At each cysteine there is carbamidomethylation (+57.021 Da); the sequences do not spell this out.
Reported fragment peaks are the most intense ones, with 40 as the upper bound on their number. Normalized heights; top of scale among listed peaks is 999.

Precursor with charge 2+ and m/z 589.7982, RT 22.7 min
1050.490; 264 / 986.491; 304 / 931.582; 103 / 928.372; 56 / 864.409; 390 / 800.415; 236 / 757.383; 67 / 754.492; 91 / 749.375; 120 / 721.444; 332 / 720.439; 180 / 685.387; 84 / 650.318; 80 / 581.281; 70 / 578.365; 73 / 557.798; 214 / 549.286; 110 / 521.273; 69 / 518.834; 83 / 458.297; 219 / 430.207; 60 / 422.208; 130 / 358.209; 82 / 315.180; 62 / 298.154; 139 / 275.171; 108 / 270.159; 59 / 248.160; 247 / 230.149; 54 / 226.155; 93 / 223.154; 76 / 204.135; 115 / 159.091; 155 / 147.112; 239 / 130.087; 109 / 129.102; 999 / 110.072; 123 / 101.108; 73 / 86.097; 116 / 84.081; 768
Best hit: KWDVEVM[Oxidation]AGK
Estimated confidence: firm, 99%
Chemical formula: C52H83N13O16S
Error: +1.4 ppm
Matched intensity: 69%
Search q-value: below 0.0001
Protein: Trehalose-6-phosphate phosphatase (SMACR_07606, A0A8S9A197)
Position in protein: 869-878
Residues the ladder does not order: none
Ion assignments:
1050.490; 264 [y(9)] / 986.491; 304 [y(9)-CH4SO] / 931.582; 103 [?] / 928.372; 56 [?] / 864.409; 390 [y(8)] / 800.415; 236 [y(8)-CH4SO] / 757.383; 67 [b(6)] / 754.492; 91 [?] / 749.375; 120 [?] / 721.444; 332 [?] / 720.439; 180 [?] / 685.387; 84 [y(7)-CH4SO] / 650.318; 80 [y(6)] / 581.281; 70 [precursor-NH3++] / 578.365; 73 [?] / 557.798; 214 [precursor-CH4SO++] / 549.286; 110 [?] / 521.273; 69 [y(5)] / 518.834; 83 [?] / 458.297; 219 [?] / 430.207; 60 [b(3)] / 422.208; 130 [y(4)] / 358.209; 82 [y(4)-CH4SO] / 315.180; 62 [b(2)] / 298.154; 139 [b(2)-NH3] / 275.171; 108 [y(3)] / 270.159; 59 [?] / 248.160; 247 [?] / 230.149; 54 [?] / 226.155; 93 [?] / 223.154; 76 [?] / 204.135; 115 [y(2)] / 159.091; 155 [immonium W] / 147.112; 239 [y(1)] / 130.087; 109 [y(1)-NH3] / 129.102; 999 [y(1)-H2O] / 110.072; 123 [?] / 101.108; 73 [a(1)] / 86.097; 116 [?] / 84.081; 768 [immonium K-NH3]

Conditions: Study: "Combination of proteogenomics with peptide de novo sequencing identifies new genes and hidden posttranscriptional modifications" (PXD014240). Sample from Sordaria macrospora. Sample details: strain: R19027 (wild type); genotype: wild type; genome: PRJNA391581; material: mycelium; time: 7 days; medium: BMM liquid medium; method: trypsin digestion, pH 8. Protease for the digest: trypsin.